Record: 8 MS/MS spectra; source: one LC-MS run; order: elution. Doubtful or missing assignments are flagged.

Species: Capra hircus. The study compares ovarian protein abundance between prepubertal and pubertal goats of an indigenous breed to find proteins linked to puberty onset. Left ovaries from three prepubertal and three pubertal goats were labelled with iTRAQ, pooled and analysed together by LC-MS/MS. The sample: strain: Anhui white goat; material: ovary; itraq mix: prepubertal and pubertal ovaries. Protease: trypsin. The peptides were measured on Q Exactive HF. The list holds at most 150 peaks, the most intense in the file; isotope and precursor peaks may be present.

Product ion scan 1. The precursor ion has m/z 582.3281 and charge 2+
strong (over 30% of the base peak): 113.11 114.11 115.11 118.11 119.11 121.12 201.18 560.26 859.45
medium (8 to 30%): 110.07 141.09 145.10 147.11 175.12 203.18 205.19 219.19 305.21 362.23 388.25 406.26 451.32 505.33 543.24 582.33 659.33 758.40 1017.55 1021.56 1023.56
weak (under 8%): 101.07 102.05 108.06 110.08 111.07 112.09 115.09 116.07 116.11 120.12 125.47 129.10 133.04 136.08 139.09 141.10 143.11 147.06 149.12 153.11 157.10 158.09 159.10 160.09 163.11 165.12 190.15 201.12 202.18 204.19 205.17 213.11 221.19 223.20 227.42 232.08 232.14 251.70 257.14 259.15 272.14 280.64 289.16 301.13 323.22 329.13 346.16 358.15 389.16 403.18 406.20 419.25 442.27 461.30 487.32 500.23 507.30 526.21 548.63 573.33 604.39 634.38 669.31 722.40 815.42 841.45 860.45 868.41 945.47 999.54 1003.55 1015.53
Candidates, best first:
* (itraq8)-TVVPGC(pam)GR (toss-up)
Neutral mass: 1162.642 Da
Fragment annotation: 175.12 (y1), 232.14 (y2), 560.26 (y5), 280.64 (y5^2), 659.33 (y6), 758.40 (y7), 406.26 (b1), 505.33 (b2), 604.39 (b3), 158.09 (y1-17), 389.16 (y3-17), 543.24 (y5-17), 487.32 (b2-18), 573.33 (p-18^2), 582.33 (p^2), 329.13 (int PGC(pam)), 112.09 (Imm-R-17), 113.11 (reporter ion), 114.11 (reporter ion), 115.11 (reporter ion), 116.11 (reporter ion), 118.11 (reporter ion), 119.11 (reporter ion), 120.12 (reporter ion), 121.12 (reporter ion)

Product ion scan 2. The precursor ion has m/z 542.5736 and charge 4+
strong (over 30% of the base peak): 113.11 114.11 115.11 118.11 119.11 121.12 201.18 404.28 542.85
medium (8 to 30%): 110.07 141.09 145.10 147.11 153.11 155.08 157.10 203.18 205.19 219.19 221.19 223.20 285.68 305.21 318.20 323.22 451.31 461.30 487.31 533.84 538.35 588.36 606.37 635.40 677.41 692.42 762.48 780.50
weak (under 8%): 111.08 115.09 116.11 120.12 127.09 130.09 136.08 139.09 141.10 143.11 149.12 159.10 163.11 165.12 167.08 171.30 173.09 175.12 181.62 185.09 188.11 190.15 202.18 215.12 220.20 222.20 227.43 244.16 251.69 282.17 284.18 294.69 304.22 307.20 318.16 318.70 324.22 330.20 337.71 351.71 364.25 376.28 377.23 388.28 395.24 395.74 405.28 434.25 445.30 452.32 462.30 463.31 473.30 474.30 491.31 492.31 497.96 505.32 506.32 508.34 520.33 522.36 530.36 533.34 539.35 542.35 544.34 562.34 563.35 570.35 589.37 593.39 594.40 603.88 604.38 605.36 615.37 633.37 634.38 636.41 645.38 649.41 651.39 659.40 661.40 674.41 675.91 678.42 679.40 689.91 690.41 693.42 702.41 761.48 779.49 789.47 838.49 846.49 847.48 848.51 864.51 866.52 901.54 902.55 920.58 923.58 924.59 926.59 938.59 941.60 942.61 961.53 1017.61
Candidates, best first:
* (itraq8)-VTTAPK(itraq8)N(deam)GPGPSK(itraq8) (near certain)
Chemical formula: C75[13C]21H163N24[15N]3O28; Share of listed intensity explained: 54%; From protein: Fibronectin (FN1, A0A8C2PDG4); Protein's organism: Capra hircus; Neutral mass: 2166.265 Da; Stretches of unproven order: P5-K6
Fragment annotation: 451.31 (y1), 538.35 (y2), 635.40 (y3), 318.20 (y3^2), 692.42 (y4), 789.47 (y5), 395.24 (y5^2), 846.49 (y6), 961.53 (y7), 404.28 (b1), 505.32 (b2), 606.37 (b3), 677.41 (b4), 603.88 (b6^2), 661.40 (b7^2), 689.91 (b8^2), 520.33 (y2-18), 674.41 (y4-18), 337.71 (y4-18^2), 487.31 (b2-18), 588.36 (b3-18), 659.40 (b4-18), 376.28 (a1), 645.38 (int PK(itraq8)N(deam)), 305.21 (intact tag), 113.11 (reporter ion), 114.11 (reporter ion), 115.11 (reporter ion), 116.11 (reporter ion), 118.11 (reporter ion), 119.11 (reporter ion), 120.12 (reporter ion), 121.12 (reporter ion), 318.70 (y3^2 iso1), 395.74 (y5^2 iso1), 405.28 (b1 iso1), 452.32 (y1 iso1), 539.35 (y2 iso1), 589.37 (b3-18 iso1), 604.38 (b6^2 iso1), 636.41 (y3 iso1), 678.42 (b4 iso1), 690.41 (b8^2 iso1), 693.42 (y4 iso1)

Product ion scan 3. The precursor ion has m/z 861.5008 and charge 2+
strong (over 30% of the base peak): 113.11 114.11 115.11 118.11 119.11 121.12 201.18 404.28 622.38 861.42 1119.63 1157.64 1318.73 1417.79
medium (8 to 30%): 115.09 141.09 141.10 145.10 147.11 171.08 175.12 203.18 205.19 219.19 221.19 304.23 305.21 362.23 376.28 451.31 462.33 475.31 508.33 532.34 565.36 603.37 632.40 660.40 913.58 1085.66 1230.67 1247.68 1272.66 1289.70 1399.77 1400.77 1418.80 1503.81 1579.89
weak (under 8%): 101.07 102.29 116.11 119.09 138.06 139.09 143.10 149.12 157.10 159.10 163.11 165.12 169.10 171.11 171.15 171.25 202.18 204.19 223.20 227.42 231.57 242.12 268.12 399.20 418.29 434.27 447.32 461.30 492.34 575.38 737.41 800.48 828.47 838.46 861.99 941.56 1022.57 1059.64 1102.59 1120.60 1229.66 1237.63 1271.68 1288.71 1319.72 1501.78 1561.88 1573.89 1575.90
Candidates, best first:
* (itraq8)-VAQPAITD(cam)NK(itraq8) (likely)
Neutral mass: 1720.987 Da
Fragment annotation: 451.31 (y1), 565.36 (y2), 737.41 (y3), 838.46 (y4), 1022.57 (y6), 1119.63 (y7), 1247.68 (y8), 1318.73 (y9), 404.28 (b1), 475.31 (b2), 603.37 (b3), 1157.64 (b8), 1271.68 (b9), 1102.59 (y7-17), 1229.66 (y8-18), 1230.67 (y8-17), 376.28 (a1), 447.32 (a2), 575.38 (a3), 101.07 (Imm-Q), 113.11 (reporter ion), 114.11 (reporter ion), 115.11 (reporter ion), 116.11 (reporter ion), 118.11 (reporter ion), 119.11 (reporter ion), 121.12 (reporter ion)

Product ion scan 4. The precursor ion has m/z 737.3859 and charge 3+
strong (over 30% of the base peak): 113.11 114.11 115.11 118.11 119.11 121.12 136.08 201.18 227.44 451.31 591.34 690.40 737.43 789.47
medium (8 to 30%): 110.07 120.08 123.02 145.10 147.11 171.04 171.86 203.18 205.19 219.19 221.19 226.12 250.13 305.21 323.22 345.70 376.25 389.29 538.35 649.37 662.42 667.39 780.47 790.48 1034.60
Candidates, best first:
* (itraq8)-ATNVVM(ox)N(deam)YSEIESK(itraq8) (likely)
* (itraq8)-ATNVVM(ox)NYSEIESK(itraq8) at M+1 (long shot)
Deamidation and a 13C precursor both add about 1 Da.
From protein: Clathrin interactor 1 (CLINT1, A0A452FRB4); Protein's organism: Capra hircus; Neutral mass: 2209.136 Da
Fragment annotation (top candidate): 451.31 (y1), 538.35 (y2), 667.39 (y3), 780.47 (y4), 376.25 (b1), 591.34 (b3), 690.40 (b4), 789.47 (b5), 136.08 (Imm-Y), 305.21 (intact tag), 113.11 (reporter ion), 114.11 (reporter ion), 115.11 (reporter ion), 118.11 (reporter ion), 119.11 (reporter ion), 121.12 (reporter ion)

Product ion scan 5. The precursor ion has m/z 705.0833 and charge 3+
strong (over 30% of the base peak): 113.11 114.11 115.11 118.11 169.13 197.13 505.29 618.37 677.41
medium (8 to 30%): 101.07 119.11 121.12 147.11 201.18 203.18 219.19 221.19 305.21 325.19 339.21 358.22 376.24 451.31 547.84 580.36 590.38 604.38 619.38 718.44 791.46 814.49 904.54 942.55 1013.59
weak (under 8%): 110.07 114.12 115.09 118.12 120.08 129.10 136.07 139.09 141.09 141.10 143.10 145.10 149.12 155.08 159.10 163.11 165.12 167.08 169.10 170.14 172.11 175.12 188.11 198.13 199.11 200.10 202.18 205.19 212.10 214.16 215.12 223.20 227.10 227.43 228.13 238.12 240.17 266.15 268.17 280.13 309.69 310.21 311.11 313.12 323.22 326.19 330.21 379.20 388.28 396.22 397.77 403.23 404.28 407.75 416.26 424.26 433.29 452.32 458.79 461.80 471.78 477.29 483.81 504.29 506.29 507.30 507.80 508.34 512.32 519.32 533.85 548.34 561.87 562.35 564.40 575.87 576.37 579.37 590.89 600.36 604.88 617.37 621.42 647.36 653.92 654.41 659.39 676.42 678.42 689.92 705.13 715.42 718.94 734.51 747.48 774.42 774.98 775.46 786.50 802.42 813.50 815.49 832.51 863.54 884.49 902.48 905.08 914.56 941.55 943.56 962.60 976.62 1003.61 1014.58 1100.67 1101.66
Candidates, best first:
* (itraq8)-AEIPVQAPVLNPEK(itraq8) (near certain)
Chemical formula: C82[13C]14H161N23[15N]2O27; Share of listed intensity explained: 70%; Neutral mass: 2112.228 Da; Stretches of unproven order: none
Fragment annotation: 451.31 (y1), 580.36 (y2), 677.41 (y3), 339.21 (y3^2), 791.46 (y4), 396.22 (y4^2), 904.54 (y5), 1003.61 (y6), 1100.67 (y7), 376.24 (b1), 505.29 (b2), 618.37 (b3), 715.42 (b4), 814.49 (b5), 942.55 (b6), 1013.59 (b7), 562.35 (y2-18), 659.39 (y3-18), 330.21 (y3-18^2), 774.42 (y4-17), 600.36 (b3-18), 477.29 (a2), 590.38 (a3), 786.50 (a5), 141.10 (int AP-28), 169.10 (int AP), 169.13 (int PV-28), 172.11 (int QA-28), 197.13 (int PV), 199.11 (int PE-28), 200.10 (int QA), 212.10 (int NP), 227.10 (int PE), 228.13 (int VQ), 268.17 (int APV), 310.21 (int IPV), 325.19 (int PVQ), 424.26 (int PVLN), 101.07 (Imm-Q), 305.21 (intact tag), 113.11 (reporter ion), 114.11 (reporter ion), 114.12 (reporter ion), 115.11 (reporter ion), 118.11 (reporter ion), 118.12 (reporter ion), 119.11 (reporter ion), 121.12 (reporter ion), 170.14 (int PV-28 iso1), 198.13 (int PV iso1), 326.19 (int PVQ iso1), 452.32 (y1 iso1), 506.29 (b2 iso1), 619.38 (b3 iso1), 678.42 (y3 iso1), 815.49 (b5 iso1), 943.56 (b6 iso1), 1014.58 (b7 iso1)

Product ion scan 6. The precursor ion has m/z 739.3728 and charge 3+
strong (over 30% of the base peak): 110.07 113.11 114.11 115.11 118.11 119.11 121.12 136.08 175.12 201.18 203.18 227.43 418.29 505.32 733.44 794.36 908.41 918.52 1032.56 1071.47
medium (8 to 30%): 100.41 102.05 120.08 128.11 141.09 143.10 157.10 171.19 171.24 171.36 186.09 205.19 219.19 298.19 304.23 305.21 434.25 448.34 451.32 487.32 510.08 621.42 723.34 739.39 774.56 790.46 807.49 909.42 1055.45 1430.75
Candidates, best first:
* (itraq8)-LSLDGQNIYNAC(pam)C(cam)TLR (likely)
Neutral mass: 2215.097 Da
Fragment annotation: 175.12 (y1), 723.34 (y5), 794.36 (y6), 908.41 (y7), 1071.47 (y8), 418.29 (b1), 505.32 (b2), 733.44 (b4), 790.46 (b5), 918.52 (b6), 1032.56 (b7), 487.32 (b2-18), 186.09 (int GQ), 136.08 (Imm-Y), 305.21 (intact tag), 113.11 (reporter ion), 114.11 (reporter ion), 115.11 (reporter ion), 118.11 (reporter ion), 119.11 (reporter ion), 121.12 (reporter ion), 909.42 (y7 iso1)

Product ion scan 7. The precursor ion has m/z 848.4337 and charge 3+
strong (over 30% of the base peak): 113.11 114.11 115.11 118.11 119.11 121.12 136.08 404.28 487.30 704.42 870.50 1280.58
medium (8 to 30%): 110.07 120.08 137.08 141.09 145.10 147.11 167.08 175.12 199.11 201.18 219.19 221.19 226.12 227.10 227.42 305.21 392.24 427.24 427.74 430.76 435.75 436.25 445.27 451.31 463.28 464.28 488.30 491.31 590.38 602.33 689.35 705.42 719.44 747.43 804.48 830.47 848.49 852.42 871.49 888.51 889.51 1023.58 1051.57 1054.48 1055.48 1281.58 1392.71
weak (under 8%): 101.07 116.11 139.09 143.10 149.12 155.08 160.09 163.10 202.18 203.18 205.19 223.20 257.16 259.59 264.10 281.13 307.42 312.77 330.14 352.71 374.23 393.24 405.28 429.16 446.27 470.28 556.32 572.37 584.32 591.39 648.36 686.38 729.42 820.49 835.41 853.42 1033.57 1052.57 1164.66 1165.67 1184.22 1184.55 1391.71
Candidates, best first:
* (itraq8)-VSVNPSYLVPESDYSN(deam)NVVR (near certain)
Chemical formula: C105[13C]7H175N28[15N]O38; Share of listed intensity explained: 63%; From protein: Lysyl oxidase homolog (LOX, A0A452EY86); Protein's organism: Capra hircus; Neutral mass: 2542.279 Da; Stretches of unproven order: P5-S6, P10-E11, S12-D13, N17-V19
Fragment annotation: 175.12 (y1), 487.30 (y4), 602.33 (y5), 689.35 (y6), 852.42 (y7), 1054.48 (y9), 1280.58 (y11), 404.28 (b1), 491.31 (b2), 590.38 (b3), 704.42 (b4), 888.51 (b6), 1051.57 (b7), 1164.66 (b8), 257.16 (y2-17), 470.28 (y4-17), 835.41 (y7-17), 572.37 (b3-18), 870.50 (b6-18), 1033.57 (b7-18), 1023.58 (a7), 199.11 (int PE-28), 227.10 (int PE), 429.16 (int PESD), 136.08 (Imm-Y), 305.21 (intact tag), 113.11 (reporter ion), 114.11 (reporter ion), 115.11 (reporter ion), 116.11 (reporter ion), 118.11 (reporter ion), 119.11 (reporter ion), 121.12 (reporter ion), 137.08 (Imm-Y iso1), 488.30 (y4 iso1), 871.49 (b6-18 iso1), 889.51 (b6 iso1), 1052.57 (b7 iso1), 1055.48 (y9 iso1), 1165.67 (b8 iso1), 1281.58 (y11 iso1)

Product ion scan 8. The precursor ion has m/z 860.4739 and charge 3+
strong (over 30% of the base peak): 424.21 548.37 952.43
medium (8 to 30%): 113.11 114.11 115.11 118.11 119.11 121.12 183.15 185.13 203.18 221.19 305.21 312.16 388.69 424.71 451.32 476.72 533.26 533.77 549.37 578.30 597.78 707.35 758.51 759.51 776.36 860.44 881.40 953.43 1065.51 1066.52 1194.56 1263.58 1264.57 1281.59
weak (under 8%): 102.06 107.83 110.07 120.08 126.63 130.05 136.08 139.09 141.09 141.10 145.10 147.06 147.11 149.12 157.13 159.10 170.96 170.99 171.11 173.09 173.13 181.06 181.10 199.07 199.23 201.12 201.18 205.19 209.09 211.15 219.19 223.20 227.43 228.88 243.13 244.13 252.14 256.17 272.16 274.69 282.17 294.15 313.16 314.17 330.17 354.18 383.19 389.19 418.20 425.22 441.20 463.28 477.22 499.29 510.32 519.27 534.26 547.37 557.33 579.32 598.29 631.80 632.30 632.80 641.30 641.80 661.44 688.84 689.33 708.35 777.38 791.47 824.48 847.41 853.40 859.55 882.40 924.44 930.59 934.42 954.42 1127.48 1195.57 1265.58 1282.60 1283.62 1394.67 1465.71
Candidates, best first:
* (itraq8)-GTDEC(pam)AIESIALAATPIPK(itraq8) (very likely)
Chemical formula: C99[13C]14H191N27[15N]2O36S; Share of listed intensity explained: 58%; Neutral mass: 2578.400 Da; Stretches of unproven order: G1-T2, L12-A13, A14-T15
Fragment annotation: 451.32 (y1), 548.37 (y2), 274.69 (y2^2), 661.44 (y3), 758.51 (y4), 930.59 (y6), 463.28 (b2), 578.30 (b3), 707.35 (b4), 881.40 (b5), 952.43 (b6), 1065.51 (b7), 1194.56 (b8), 1281.59 (b9), 1394.67 (b10), 1465.71 (b11), 689.33 (b4-18), 934.42 (b6-18), 1263.58 (b9-18), 853.40 (a5), 157.13 (int AI-28), 173.09 (int AT), 185.13 (int AI), 243.13 (int IE), 244.13 (int AAT), 256.17 (int ALA), 314.17 (int AIE), 102.06 (Imm-E), 113.11 (reporter ion), 114.11 (reporter ion), 115.11 (reporter ion), 118.11 (reporter ion), 119.11 (reporter ion), 121.12 (reporter ion), 549.37 (y2 iso1), 708.35 (b4 iso1), 759.51 (y4 iso1), 882.40 (b5 iso1), 953.43 (b6 iso1), 1066.52 (b7 iso1), 1195.57 (b8 iso1), 1264.57 (b9-18 iso1), 1265.58 (b9-18 iso2)